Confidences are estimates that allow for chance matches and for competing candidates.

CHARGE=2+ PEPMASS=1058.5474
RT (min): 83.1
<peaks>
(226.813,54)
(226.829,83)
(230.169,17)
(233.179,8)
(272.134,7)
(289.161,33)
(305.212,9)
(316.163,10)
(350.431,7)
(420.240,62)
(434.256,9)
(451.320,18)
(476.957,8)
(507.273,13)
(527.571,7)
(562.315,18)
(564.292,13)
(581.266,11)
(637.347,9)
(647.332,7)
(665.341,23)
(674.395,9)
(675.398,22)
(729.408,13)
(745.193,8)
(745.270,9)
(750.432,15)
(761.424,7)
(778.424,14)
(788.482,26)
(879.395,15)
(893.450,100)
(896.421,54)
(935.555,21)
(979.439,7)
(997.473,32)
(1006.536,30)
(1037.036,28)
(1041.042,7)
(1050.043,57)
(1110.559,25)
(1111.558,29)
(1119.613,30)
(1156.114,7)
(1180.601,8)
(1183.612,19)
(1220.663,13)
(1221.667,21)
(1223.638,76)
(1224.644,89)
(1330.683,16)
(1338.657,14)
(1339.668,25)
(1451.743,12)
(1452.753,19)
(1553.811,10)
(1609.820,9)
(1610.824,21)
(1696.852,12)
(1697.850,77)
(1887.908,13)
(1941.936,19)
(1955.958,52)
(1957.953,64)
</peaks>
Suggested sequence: [+304.2071]-DSGTIDIITPFAYENR
Estimated probability: 0.99
Formula: C88[13C]7H147N21[15N]2O31 | Precursor error: -0.3 ppm | Matched intensity: 53% | Cleavages seen: 11 of 15 | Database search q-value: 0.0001 | Observed mass: 2115.080 Da | Order taken from the database: P10-A12, Y13-E14, N15-R16
Identified fragments: 272.134: y(2)-NH3, 289.161: y(2), 305.212: tag ion, 316.163: internal PFA, 420.240: b(1), 507.273: b(2), 564.292: b(3), 581.266: y(4), 637.347: a(4), 647.332: b(4)-H2O, 665.341: b(4), 750.432: a(5), 778.424: b(5), 879.395: y(7)-NH3, 893.450: b(6), 896.421: y(7), 997.473: y(8), 1006.536: b(7), 1050.043: parent-NH3^2+, 1110.559: y(9), 1111.558: y(9) iso1, 1119.613: b(8), 1220.663: b(9), 1223.638: y(10), 1224.644: y(10) iso1, 1338.657: y(11), 1451.743: y(12), 1452.753: y(12) iso1, 1609.820: y(14), 1696.852: y(15)

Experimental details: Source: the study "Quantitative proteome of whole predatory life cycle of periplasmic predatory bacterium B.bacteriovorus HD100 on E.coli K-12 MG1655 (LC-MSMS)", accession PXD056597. Species sampled: Bdellovibrio bacteriovorus HD100. Conditions of this sample: strain: HD100 and K-12 MG1655; material: cell pellet; genotype: wild type; medium: Ca/HEPES buffer. Proteins were cut into peptides with trypsin. Instrument = Orbitrap Fusion Lumos.